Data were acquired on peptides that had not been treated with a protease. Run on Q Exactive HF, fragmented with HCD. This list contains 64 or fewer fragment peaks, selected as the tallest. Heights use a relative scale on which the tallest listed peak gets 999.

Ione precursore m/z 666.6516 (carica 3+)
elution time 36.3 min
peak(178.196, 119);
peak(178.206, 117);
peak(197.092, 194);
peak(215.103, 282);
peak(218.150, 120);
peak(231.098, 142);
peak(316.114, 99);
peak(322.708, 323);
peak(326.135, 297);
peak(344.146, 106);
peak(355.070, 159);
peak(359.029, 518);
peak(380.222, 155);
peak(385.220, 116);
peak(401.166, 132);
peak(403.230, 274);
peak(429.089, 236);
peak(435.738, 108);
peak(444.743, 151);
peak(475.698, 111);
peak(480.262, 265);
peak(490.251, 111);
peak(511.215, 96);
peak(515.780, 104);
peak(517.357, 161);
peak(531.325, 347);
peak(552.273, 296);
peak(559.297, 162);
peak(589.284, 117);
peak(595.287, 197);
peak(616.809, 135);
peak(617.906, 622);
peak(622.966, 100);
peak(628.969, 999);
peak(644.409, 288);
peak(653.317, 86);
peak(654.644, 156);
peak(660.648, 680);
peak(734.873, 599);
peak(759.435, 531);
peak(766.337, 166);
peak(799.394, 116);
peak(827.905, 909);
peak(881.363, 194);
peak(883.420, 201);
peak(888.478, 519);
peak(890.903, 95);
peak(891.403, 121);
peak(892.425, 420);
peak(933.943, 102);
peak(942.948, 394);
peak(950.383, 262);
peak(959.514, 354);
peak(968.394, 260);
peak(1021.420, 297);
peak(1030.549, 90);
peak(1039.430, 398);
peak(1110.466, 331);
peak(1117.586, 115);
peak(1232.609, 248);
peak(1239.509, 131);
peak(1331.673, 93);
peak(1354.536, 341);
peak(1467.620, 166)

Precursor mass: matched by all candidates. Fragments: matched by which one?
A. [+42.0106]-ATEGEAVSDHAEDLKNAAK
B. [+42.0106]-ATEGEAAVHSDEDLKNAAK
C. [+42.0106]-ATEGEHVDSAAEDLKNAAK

[+42.0106]-ATEGEHVDSAAEDLKNAAK, choice C. Number of matched b and y ions: 25 for A, 22 for B and 35 for C.

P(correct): 0.99
Assigned peaks: [(218.150, "y2"), (403.230, "y4"), (531.325, "y5"), (644.409, "y6"), (322.708, "y6^2+"), (759.435, "y7"), (380.222, "y7^2+"), (888.478, "y8"), (444.743, "y8^2+"), (959.514, "y9"), (480.262, "y9^2+"), (1030.549, "y10"), (515.780, "y10^2+"), (1117.586, "y11"), (559.297, "y11^2+"), (1232.609, "y12"), (616.809, "y12^2+"), (1331.673, "y13"), (734.873, "y14^2+"), (799.394, "y15^2+"), (827.905, "y16^2+"), (552.273, "y16^3+"), (892.425, "y17^2+"), (595.287, "y17^3+"), (942.948, "y18^2+"), (628.969, "y18^3+"), (215.103, "b2"), (344.146, "b3"), (401.166, "b4"), (766.337, "b7"), (881.363, "b8"), (968.394, "b9"), (1039.430, "b10"), (1110.466, "b11"), (1239.509, "b12"), (1354.536, "b13"), (1467.620, "b14"), (890.903, "b17^2+"), (385.220, "y4-H2O"), (435.738, "y8-H2O^2+"), (883.420, "y17-H2O^2+"), (933.943, "y18-H2O^2+"), (197.092, "b2-H2O"), (326.135, "b3-H2O"), (950.383, "b9-H2O"), (475.698, "b9-H2O^2+"), (1021.420, "b10-H2O"), (511.215, "b10-H2O^2+"), (660.648, "parent-H2O^3+"), (231.098, "int TE"), (316.114, "int EGE"), (891.403, "b17^2+ 13C")]